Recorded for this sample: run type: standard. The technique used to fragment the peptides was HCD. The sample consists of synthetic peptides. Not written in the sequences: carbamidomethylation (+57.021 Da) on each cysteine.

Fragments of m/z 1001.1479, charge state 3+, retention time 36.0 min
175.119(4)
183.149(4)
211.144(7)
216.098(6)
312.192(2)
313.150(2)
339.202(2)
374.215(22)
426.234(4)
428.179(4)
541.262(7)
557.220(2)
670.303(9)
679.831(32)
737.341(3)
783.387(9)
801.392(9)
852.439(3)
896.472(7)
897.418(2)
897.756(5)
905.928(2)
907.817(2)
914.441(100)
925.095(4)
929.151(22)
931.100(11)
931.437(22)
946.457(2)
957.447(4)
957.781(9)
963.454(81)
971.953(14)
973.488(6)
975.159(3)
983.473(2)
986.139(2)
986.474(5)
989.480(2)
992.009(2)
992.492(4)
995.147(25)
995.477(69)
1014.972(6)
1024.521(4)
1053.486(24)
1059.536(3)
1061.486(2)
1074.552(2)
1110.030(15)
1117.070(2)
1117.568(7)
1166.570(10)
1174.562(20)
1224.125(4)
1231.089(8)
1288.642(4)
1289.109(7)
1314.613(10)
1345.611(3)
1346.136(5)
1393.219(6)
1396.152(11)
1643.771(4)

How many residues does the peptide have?
25 amino acid residues.

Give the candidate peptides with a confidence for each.
IPTNDELLYDPEKDNRDQAWVDAQR
Certainty: firm, 98%
Other candidates: none

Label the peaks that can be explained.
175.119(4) y1
183.149(4) a2
211.144(7) b2
216.098(6) internal TN
312.192(2) b3
313.150(2) internal PTN
339.202(2) unknown
374.215(22) y3
426.234(4) b4
428.179(4) internal PTND
541.262(7) b5
557.220(2) internal PTNDE
670.303(9) b6
679.831(32) y11++
737.341(3) y12++
783.387(9) b7
801.392(9) y13++
852.439(3) unknown
896.472(7) b8
897.418(2) y22+++
897.756(5) y22+++ isotope
905.928(2) y15-NH3++
907.817(2) unknown
914.441(100) y15++
925.095(4) unknown
929.151(22) unknown
931.100(11) y23+++
931.437(22) y23+++ isotope
946.457(2) unknown
957.447(4) unknown
957.781(9) unknown
963.454(81) y24+++
971.953(14) y16++
973.488(6) y8
975.159(3) unknown
983.473(2) unknown
986.139(2) unknown
986.474(5) unknown
989.480(2) unknown
992.009(2) unknown
992.492(4) unknown
995.147(25) parent-H2O+++
995.477(69) parent-NH3+++
1014.972(6) b17++
1024.521(4) unknown
1053.486(24) y17++
1059.536(3) b9
1061.486(2) unknown
1074.552(2) unknown
1110.030(15) y18++
1117.070(2) unknown
1117.568(7) unknown
1166.570(10) y19++
1174.562(20) b10
1224.125(4) unknown
1231.089(8) y20++
1288.642(4) unknown
1289.109(7) unknown
1314.613(10) b22++
1345.611(3) unknown
1346.136(5) unknown
1393.219(6) unknown
1396.152(11) y23++
1643.771(4) b14